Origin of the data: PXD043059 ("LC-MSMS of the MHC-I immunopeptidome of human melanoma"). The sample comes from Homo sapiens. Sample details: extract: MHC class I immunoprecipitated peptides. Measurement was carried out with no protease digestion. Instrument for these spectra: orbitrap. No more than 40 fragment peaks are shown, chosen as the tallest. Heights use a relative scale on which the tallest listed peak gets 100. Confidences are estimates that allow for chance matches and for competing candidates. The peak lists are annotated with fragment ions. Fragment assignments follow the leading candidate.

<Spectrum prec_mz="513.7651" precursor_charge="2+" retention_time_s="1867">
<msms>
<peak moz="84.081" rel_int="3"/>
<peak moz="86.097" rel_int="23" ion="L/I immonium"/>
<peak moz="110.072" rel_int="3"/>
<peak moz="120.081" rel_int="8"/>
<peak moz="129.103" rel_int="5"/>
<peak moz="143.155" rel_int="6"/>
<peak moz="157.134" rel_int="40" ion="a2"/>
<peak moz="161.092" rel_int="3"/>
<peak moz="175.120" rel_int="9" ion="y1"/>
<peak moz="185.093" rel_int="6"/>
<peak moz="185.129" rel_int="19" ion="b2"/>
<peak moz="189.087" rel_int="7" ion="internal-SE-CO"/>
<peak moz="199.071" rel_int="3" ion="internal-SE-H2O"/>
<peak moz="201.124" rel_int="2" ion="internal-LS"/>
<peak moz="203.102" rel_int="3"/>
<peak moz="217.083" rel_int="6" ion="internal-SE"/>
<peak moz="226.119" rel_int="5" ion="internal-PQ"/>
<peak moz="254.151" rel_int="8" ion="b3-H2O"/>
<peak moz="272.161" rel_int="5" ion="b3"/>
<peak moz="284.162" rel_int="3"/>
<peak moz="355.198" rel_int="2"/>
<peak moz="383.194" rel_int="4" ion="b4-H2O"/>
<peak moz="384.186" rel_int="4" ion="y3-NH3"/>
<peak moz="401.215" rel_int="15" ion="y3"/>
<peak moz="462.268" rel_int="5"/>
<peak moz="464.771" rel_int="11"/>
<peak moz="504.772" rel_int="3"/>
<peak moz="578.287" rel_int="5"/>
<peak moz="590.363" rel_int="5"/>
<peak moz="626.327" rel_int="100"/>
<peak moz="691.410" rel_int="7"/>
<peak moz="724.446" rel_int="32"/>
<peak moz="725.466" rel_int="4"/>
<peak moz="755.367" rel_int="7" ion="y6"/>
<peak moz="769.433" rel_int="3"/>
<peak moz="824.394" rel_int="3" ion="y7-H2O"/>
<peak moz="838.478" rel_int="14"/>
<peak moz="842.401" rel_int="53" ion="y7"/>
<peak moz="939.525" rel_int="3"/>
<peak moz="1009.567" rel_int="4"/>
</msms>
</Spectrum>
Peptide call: ALSEPQPER, probability 0.99
PTMs: none
Molecular formula: C43H71N13O16
Theoretical neutral mass: 1025.5142 Da
Error: +1.4 ppm
Bond coverage: 4 of 8
Source protein: Serrate RNA effector molecule homolog (SRRT, Q9BXP5)